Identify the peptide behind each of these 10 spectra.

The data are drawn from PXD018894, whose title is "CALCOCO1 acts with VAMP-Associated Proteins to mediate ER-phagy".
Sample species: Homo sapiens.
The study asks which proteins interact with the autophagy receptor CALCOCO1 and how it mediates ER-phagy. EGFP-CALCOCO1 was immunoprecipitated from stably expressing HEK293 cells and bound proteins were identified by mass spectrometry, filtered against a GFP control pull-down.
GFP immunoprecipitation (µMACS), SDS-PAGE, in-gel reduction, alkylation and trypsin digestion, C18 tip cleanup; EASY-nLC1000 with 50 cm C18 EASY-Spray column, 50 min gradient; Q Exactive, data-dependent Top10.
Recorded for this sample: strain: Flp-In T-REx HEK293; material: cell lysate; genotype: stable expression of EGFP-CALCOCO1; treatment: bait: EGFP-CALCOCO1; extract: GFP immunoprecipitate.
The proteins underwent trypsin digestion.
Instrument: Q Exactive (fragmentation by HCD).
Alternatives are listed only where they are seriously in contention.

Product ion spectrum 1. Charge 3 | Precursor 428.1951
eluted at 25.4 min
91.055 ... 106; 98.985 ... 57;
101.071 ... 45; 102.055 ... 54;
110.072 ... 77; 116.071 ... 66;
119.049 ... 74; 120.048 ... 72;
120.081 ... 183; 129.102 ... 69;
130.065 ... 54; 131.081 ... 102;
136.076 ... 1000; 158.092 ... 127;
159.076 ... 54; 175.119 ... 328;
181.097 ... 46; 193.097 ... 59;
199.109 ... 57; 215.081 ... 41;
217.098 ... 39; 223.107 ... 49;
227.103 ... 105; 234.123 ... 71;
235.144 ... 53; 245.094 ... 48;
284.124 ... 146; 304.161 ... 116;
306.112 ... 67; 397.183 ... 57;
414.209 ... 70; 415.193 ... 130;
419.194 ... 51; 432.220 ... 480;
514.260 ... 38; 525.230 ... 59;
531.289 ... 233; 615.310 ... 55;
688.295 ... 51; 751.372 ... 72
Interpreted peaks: y1 +R (175.119), y2 +E (304.161), y3 +Q (432.220), y4 +V (531.289), y6 +GY (751.372), b2 +SA (159.076), b3 +M(+15.99) (306.112), y1-17 (158.092), y3-18 (414.209), y3-17 (415.193), y4-17 (514.260), b6-64 (525.230), b7-64 (688.295), a2 (131.081), int. PE-28 (199.109), int. PE (227.103), int. M(+15.99)P (245.094), int. PEG (284.124), immonium Q (101.071), immonium E (102.055), immonium Y (136.076)
Call: SAM(+15.99)PEGYVQER
Match probability: 99%
Close rivals: none
Molecular formula: C53H83N15O20S | Precursor mass error: -1.9 ppm | Cleavages seen: 7 of 10

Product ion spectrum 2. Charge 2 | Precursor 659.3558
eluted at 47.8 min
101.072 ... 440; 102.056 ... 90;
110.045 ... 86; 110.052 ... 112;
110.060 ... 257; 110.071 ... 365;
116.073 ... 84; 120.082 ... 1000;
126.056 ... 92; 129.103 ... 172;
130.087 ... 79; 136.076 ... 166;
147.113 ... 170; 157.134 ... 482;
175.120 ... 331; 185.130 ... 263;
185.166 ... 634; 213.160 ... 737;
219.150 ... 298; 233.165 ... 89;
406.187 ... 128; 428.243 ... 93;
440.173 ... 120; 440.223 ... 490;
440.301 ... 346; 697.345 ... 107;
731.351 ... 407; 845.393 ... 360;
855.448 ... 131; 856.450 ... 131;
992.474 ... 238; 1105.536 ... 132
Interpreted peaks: y1 +R (175.120), y3 +AC(+57.02) (406.187), y6 +PLD (731.351), y7 +N (845.393), y8 +F (992.474), y9 +L (1105.536), b2 +VI (213.160), a2 (185.166), immonium F (120.082)
Call: VILFNPLDAC(+57.02)R
Match probability: 99%
Close rivals: none
Molecular formula: C59H96N16O16S | Precursor mass error: +4.5 ppm | Cleavages seen: 6 of 10

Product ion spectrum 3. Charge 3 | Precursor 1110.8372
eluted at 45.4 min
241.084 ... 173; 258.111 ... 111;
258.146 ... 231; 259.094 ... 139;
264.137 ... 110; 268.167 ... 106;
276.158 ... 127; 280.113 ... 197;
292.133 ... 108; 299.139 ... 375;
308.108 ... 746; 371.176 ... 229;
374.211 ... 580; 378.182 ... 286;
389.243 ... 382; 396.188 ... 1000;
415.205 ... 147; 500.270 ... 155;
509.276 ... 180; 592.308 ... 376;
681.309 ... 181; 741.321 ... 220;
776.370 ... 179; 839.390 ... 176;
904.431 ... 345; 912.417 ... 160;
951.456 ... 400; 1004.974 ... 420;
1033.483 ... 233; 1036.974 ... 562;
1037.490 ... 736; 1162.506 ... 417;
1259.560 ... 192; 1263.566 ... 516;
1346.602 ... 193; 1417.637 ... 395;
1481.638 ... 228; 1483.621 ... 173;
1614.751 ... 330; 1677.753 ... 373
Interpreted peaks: y2 +EK (276.158), y3 +L (389.243), y6 +EEE (776.370), y7 +Q (904.431), y8 +E (1033.483), y9 +E (1162.506), y10 +T (1263.566), y12 +AM(+15.99) (1481.638), y12^2 (741.321), y14 +PV (1677.753), y14^2 (839.390), y18^2 (1036.974), b2 +FC(+57.02) (308.108), b5 +PLY (681.309), y2-18 (258.146), y4-18 (500.270), y11-64 (1346.602), y12-64 (1417.637), y18-64^2 (1004.974), a2 (280.113), int. EE-18 (241.084), int. EQ (258.111), int. EE (259.094), int. YQ-28 (264.137), int. PVA (268.167), int. YQ (292.133), int. PSN (299.139), int. C(+57.02)PL (371.176), int. PLY (374.211), int. PPSN (396.188), int. PVAM(+15.99) (415.205), int. PPSNPV (592.308)
Call: FC(+57.02)PLYYQTNAPPSNPVAM(+15.99)TEEQEEELEK
Match probability: 90%
Close rivals: none
Molecular formula: C145H216N34O52S2 | Precursor mass error: +4.6 ppm | Cleavages seen: 12 of 27

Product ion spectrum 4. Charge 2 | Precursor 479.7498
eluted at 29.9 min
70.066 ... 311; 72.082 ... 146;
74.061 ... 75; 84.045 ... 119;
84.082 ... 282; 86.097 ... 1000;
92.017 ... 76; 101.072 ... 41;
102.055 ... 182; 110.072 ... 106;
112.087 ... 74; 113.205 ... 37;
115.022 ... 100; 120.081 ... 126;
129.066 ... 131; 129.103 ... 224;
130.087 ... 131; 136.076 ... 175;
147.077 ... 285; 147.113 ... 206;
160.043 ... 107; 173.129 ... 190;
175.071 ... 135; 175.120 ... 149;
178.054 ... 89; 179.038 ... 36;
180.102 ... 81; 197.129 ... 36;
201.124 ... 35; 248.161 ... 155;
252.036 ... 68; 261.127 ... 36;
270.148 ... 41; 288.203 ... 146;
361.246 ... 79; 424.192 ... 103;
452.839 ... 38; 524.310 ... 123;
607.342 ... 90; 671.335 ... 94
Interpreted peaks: y1 +K (147.113), y2 +T (248.161), y3 +L (361.246), y4 +Y (524.310), b2 +SS (175.071), y1-18 (129.103), y1-17 (130.087), y5-64 (607.342), b3-18 (270.148), a2 (147.077), int. SI-28 (173.129), int. SI (201.124), int. IM(+15.99) (261.127), int. IM(+15.99)Y (424.192), immonium T (74.061), immonium K-17 (84.082), immonium L/I (86.097), immonium Y (136.076)
Call: SSIM(+15.99)YLTK
Match probability: 99%
Close rivals: none
Molecular formula: C42H71N9O14S | Precursor mass error: +1.0 ppm | Cleavages seen: 5 of 7

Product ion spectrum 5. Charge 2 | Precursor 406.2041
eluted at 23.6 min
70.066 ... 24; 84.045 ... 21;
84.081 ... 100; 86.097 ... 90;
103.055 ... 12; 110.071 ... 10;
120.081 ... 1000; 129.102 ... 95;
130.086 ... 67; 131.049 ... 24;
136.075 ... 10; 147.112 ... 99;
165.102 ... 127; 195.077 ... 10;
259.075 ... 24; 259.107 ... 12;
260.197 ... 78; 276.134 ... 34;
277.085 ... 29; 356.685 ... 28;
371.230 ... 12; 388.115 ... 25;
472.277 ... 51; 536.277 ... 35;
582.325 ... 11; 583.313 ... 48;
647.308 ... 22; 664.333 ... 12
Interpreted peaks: y1 +K (147.112), y6 (536.277), b2 +KM(+15.99) (276.134), y1-18 (129.102), y1-17 (130.086), b2-17 (259.107), immonium K-17 (84.081)
Call: KM(+15.99)SSSGAK
Match probability: 90%
Close rivals: none
Molecular formula: C31H58N10O13S | Precursor mass error: +3.8 ppm | Cleavages seen: 2 of 7

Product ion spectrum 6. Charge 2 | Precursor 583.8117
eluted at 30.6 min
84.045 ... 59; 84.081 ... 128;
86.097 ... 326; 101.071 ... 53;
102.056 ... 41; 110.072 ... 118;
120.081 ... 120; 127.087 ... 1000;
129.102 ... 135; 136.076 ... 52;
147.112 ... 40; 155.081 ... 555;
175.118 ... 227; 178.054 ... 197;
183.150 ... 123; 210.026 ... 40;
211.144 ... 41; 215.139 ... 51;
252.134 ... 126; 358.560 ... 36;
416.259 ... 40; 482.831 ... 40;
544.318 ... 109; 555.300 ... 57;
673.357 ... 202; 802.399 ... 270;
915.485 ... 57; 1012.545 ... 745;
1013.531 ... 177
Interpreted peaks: y1 +R (175.118), y4 +GAL (416.259), y5 +Q (544.318), y6 +E (673.357), y7 +E (802.399), y8 +L (915.485), y9 +P (1012.545), y10^2 +P (555.300), b2 +GP (155.081), b3 +P (252.134), a2 (127.087), int. PL-28 (183.150), int. PL (211.144), immonium E-18 (84.045), immonium L/I (86.097), immonium Q (101.071), immonium E (102.056)
Call: GPPLEEQGALR
Match probability: 99%
Close rivals: none
Molecular formula: C50H83N15O17 | Precursor mass error: -0.2 ppm | Cleavages seen: 8 of 10

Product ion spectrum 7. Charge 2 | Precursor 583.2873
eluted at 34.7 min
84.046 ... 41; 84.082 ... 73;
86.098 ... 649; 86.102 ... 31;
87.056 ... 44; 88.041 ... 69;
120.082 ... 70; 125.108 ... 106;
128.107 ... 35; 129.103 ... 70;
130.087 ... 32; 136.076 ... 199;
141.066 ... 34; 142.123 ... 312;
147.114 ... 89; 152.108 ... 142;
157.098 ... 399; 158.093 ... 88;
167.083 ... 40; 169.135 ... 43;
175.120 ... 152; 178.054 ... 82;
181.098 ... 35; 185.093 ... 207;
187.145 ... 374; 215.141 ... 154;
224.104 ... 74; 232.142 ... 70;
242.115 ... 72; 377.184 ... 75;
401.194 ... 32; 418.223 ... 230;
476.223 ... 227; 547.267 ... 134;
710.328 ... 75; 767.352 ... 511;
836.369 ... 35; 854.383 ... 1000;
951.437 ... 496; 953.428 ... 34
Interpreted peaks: y1 +R (175.120), y2 +G (232.142), y3 +W (418.223), y4 +E (547.267), y5 +Y (710.328), y6 +G (767.352), y7 +S (854.383), y8 +P (951.437), y8^2 (476.223), b2 +LT (215.141), y1-17 (158.093), y3-17 (401.194), y7-18 (836.369), a2 (187.145), int. PS-28 (157.098), int. PS-18 (167.083), int. PS (185.093), int. PSG-18 (224.104), int. PSG (242.115), immonium E-18 (84.046), immonium L/I (86.098), immonium Y (136.076)
Call: LTPSGYEWGR
Match probability: 99%
Close rivals: none
Molecular formula: C53H76N14O16 | Precursor mass error: +3.1 ppm | Cleavages seen: 8 of 9

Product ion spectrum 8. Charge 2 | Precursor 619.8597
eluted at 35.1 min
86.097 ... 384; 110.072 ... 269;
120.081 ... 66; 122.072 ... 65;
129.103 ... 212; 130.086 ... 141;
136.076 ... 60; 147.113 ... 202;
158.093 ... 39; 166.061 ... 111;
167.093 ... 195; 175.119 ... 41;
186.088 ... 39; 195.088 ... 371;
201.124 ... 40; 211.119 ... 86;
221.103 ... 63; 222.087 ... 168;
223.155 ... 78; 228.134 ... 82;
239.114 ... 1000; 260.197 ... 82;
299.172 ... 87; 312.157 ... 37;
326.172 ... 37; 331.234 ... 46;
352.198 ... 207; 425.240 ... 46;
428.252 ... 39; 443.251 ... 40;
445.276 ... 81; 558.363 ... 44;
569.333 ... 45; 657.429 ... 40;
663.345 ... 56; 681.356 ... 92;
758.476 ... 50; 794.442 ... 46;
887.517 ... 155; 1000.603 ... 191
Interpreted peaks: y1 +K (147.113), y2 +L (260.197), y3 +A (331.234), y4 +N (445.276), y5 +I (558.363), y6 +V (657.429), y7 +T (758.476), y8 +E (887.517), y9 +I (1000.603), y10^2 +H (569.333), b2 +TH (239.114), b3 +I (352.198), b6 +ETV (681.356), b7 +I (794.442), y1-18 (129.103), y1-17 (130.086), y4-17 (428.252), b2-18 (221.103), b6-18 (663.345), a2 (211.119), int. NA-28 (158.093), int. NA (186.088), int. TV (201.124), int. IN (228.134), int. INA (299.172), int. IETV (443.251), immonium L/I (86.097), immonium H (110.072)
Call: THIETVINALK
Match probability: 99%
Close rivals: none
Molecular formula: C55H95N15O17 | Precursor mass error: +1.5 ppm | Cleavages seen: 10 of 10

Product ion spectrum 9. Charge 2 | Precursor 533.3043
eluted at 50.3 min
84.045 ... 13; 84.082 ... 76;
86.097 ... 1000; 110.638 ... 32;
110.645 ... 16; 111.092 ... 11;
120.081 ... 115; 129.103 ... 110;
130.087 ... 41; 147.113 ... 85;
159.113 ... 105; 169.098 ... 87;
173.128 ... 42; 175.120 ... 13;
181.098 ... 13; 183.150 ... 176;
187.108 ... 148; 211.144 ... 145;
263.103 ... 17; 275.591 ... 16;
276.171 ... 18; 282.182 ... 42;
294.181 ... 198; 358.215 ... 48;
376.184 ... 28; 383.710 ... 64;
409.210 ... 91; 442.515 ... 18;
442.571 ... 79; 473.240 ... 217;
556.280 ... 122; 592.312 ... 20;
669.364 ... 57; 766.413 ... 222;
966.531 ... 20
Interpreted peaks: y1 +K (147.113), y2 +F (294.181), y3 +D (409.210), y4 +F (556.280), y5 +L (669.364), y6 +P (766.413), y6^2 (383.710), y8 +SL (966.531), b2 +VS (187.108), y1-18 (129.103), y1-17 (130.087), y2-18 (276.171), b2-18 (169.098), b3-18 (282.182), a2 (159.113), int. LP-28 (183.150), int. LP (211.144), int. FD (263.103), int. PLF (358.215), int. LFD (376.184), int. PLFD (473.240), immonium K-17 (84.082), immonium L/I (86.097), immonium F (120.081)
Call: VSLPLFDFK
Match probability: 99%
Close rivals: none
Molecular formula: C53H80N10O13 | Precursor mass error: +3.2 ppm | Cleavages seen: 8 of 8

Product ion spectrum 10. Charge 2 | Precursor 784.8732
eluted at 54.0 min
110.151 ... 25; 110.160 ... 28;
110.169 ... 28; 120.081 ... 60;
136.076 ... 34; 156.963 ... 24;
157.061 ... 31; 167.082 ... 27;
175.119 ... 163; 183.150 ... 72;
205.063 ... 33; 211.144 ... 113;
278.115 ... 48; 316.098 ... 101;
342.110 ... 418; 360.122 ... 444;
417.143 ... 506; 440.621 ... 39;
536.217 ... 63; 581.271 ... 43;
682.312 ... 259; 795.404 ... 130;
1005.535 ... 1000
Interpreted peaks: y1 +R (175.119), y4 +YQD (581.271), y5 +T (682.312), y6 +L (795.404), y8 +PL (1005.535), b3 +(-17.03)-QTM(+15.99) (360.122), b4 +G (417.143), b3-18 (342.110), int. PL-28 (183.150), int. M(+15.99)G (205.063), int. PL (211.144), immonium F (120.081), immonium Y (136.076)
Call: (-17.03)-QTM(+15.99)GFPLLTYQDR
Match probability: 99%
Close rivals: none
Molecular formula: C70H105N17O22S | Precursor mass error: -1.4 ppm | Cleavages seen: 7 of 12